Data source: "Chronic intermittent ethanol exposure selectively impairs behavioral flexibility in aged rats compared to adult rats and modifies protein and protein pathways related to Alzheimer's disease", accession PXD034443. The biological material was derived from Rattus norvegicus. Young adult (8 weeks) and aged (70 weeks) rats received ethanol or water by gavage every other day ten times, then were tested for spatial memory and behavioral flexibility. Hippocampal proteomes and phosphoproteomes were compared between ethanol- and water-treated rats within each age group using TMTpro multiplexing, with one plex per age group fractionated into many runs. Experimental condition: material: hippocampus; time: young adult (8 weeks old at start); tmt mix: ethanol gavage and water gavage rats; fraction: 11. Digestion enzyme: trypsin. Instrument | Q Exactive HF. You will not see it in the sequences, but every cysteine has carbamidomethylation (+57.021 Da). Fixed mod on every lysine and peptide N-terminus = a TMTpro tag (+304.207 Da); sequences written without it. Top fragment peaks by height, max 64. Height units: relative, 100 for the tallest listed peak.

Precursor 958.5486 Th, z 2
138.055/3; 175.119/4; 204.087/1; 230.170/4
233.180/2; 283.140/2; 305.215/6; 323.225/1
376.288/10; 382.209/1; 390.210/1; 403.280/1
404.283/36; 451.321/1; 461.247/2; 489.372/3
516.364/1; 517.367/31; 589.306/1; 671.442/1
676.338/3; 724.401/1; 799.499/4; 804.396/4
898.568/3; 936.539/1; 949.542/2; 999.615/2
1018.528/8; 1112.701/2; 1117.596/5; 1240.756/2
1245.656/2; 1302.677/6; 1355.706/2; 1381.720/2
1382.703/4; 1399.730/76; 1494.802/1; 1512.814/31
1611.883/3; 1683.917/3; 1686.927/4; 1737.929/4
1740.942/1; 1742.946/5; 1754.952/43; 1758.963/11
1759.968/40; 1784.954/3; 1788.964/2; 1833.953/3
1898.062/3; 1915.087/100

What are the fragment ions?
175.119 y1+ +R, 390.210 y3+ +SQ, 461.247 y4+ +A, 589.306 y5+ +Q, 676.338 y6+ +S, 804.396 y7+ +Q, 1018.528 y9+ +TL, 1117.596 y10+ +V, 1245.656 y11+ +Q, 1302.677 y12+ +G, 1399.730 y13+ +P, 1512.814 y14+ +L, 404.283 b1+ +V, 517.367 b2+ +L, 671.442 b4+ +PG, 799.499 b5+ +Q, 898.568 b6+ +V, 999.615 b7+ +T, 1112.701 b8+ +L, 1240.756 b9+ +Q, 1381.720 y13-H2O+, 1382.703 y13-NH3+, 1494.802 y14-H2O+, 376.288 a1+, 489.372 a2+, 949.542 precursor-H2O++, 283.140 int(PGQ), 382.209 int(PGQV), 305.215 tag ion

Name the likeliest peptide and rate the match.
#1 VLPGQVTLQSQASQR 99%

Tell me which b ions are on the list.
b1, b2, b4, b5, b6, b7, b8 and b9.

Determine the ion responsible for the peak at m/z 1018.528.
The m/z 1018.528 peak is y9+, meaning the last 9 residues (TLQSQASQR), charge 1+.